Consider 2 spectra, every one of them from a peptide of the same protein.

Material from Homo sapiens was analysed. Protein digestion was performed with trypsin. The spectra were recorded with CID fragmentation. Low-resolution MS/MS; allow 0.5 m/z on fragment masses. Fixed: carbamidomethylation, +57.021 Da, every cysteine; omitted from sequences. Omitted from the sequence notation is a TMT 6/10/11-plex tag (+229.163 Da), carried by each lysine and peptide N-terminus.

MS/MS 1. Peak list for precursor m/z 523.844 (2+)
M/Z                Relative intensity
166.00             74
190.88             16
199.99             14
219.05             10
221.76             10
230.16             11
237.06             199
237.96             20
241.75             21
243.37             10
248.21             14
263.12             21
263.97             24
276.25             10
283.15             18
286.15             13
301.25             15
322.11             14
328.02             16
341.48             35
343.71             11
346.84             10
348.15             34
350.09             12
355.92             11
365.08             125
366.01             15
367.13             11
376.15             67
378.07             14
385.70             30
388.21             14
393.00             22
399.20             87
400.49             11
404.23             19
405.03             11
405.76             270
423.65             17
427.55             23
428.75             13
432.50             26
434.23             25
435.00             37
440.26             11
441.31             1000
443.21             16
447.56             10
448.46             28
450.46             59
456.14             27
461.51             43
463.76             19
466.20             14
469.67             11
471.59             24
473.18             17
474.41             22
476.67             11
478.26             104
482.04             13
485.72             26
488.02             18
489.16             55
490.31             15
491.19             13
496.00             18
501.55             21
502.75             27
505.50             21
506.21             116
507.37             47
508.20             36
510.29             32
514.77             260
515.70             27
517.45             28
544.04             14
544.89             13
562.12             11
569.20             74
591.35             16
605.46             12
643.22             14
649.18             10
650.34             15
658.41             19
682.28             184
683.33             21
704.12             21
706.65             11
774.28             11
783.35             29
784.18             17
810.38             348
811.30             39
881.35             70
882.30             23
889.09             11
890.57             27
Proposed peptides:
1) LLLIQAF 99%
Fragment ions:
y_1 166.00
y_2 237.06
y_3 365.08
y_4 478.26
b_2 456.14
b_3 569.20
b_4 682.28
b_5 810.38
b_6 881.35
precursor-H2O 2+ 514.77
y_3 13C 366.01
b_4 13C 683.33
b_5 13C 811.30
b_6 13C 882.30

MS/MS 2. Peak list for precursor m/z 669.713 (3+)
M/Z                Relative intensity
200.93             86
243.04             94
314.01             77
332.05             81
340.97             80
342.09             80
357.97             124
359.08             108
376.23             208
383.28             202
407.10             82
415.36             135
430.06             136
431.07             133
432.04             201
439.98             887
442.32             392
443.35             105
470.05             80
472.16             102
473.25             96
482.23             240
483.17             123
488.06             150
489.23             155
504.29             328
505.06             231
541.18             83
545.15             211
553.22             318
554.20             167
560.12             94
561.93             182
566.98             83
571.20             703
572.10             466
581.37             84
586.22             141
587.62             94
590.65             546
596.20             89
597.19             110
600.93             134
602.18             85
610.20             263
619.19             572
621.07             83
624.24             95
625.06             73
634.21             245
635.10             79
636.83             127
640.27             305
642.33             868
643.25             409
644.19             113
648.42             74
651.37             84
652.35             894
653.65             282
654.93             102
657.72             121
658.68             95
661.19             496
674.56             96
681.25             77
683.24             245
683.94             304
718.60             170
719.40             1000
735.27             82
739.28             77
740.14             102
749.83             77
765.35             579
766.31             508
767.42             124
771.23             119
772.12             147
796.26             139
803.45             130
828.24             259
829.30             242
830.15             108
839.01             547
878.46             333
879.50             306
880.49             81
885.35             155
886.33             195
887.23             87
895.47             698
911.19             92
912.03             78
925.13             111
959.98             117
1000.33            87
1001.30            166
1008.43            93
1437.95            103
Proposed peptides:
1) LVPLLLEDGGEAPAALEA 99%
Fragment ions:
y_3 332.05
y_6 571.20
y_7 642.33
y_8 771.23
y_9 828.24
y_10 885.35
y_11 1000.33
b_2 442.32
b_4 652.35
b_5 765.35
b_6 878.46
b_9 2+ 590.65
b_10 2+ 619.19
b_11 2+ 683.24
b_12 2+ 719.40
b_16 2+ 895.47
y_2-H2O 200.93
y_3-H2O 314.01
b_9-H2O 2+ 581.37
b_2 13C 443.35
y_7 13C 643.25

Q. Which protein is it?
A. Cytoplasmic dynein 1 heavy chain 1 (DYNC1H1, Q14204).